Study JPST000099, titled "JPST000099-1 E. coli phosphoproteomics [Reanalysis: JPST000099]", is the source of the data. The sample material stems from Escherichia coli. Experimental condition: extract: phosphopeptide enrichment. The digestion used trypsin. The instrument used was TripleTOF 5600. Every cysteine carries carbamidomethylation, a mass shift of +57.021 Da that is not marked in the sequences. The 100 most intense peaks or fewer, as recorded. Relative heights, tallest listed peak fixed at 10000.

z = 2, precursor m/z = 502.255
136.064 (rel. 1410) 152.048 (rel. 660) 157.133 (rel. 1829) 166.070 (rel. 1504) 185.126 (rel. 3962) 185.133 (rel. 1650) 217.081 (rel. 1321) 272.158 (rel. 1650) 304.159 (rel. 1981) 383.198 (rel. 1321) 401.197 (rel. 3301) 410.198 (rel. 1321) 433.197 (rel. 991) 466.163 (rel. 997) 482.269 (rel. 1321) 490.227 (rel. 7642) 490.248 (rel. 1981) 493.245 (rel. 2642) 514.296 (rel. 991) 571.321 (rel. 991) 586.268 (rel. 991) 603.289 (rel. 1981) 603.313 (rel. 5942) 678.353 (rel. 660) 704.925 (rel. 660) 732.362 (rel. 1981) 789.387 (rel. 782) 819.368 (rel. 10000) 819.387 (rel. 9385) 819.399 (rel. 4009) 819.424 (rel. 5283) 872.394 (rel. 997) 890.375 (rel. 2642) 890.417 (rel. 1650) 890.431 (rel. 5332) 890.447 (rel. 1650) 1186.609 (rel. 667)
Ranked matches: {"IASELGEER": 0.90}
Chemical formula: C41H70N12O17 | Explained intensity: 52% | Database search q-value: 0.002 | Taxon: Escherichia coli | Peptide ends: one end was not made by the enzyme | Order not shown by the fragments: E8-R9
Fragment annotation: a2 at 157.133, b2 at 185.126, internal SE at 217.081, b3 at 272.158, y2 at 304.159, b4-H2O at 383.198, b4 at 401.197, y7 2+ at 410.198, y3 at 433.197, y4 at 490.227, parent-H2O 2+ at 493.245, b5 at 514.296, y5 at 603.313, y6 at 732.362, y7 at 819.387, y8-H2O at 872.394, y8 at 890.417